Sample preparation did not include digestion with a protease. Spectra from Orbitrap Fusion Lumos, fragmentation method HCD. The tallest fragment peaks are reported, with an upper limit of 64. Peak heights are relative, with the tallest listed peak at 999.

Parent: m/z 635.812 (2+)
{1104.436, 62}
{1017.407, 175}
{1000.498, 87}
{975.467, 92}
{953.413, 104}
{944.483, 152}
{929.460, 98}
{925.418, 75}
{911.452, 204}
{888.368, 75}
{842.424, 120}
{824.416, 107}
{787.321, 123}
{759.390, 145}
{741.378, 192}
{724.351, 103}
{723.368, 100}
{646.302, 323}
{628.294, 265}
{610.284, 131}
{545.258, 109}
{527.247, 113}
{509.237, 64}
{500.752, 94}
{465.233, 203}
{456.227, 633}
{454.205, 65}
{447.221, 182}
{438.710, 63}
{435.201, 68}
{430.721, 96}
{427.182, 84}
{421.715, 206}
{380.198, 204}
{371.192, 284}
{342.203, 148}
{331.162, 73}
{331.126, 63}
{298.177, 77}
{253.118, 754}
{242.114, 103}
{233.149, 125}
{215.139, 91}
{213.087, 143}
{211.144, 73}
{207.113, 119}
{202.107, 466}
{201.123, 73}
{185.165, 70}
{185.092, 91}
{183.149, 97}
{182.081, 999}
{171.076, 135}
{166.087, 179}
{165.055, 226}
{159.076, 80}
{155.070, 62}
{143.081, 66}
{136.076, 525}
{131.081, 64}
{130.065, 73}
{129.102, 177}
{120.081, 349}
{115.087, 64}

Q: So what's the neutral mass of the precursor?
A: Result 1269.609 Da; calc: (m/z − 1.00728) × 2.

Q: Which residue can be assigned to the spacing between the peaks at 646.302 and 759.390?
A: Measured gap 113.088 versus residue mass 113.084: a match to leucine or isoleucine (L/I).

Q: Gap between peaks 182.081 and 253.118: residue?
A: Gap: 71.037 | Match: alanine (A) | Residue mass: 71.037

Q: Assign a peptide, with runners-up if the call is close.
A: {"QSDLTTLTSAAY": "99%"}

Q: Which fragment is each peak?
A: 182.08 -> y1; 253.12 -> y2; 331.13 -> b3; 545.26 -> b5; 646.30 -> b6; 759.39 -> b7; 427.18 -> b4-NH3; 527.25 -> b5-H2O; 628.29 -> b6-H2O; 741.38 -> b7-H2O; 842.42 -> b8-H2O; 929.46 -> b9-H2O; 1000.50 -> b10-H2O; 331.16 -> internal TSAA; 136.08 -> Imm-Y

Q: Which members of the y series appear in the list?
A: y1 and y2.

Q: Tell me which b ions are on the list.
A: b3, b5, b6 and b7.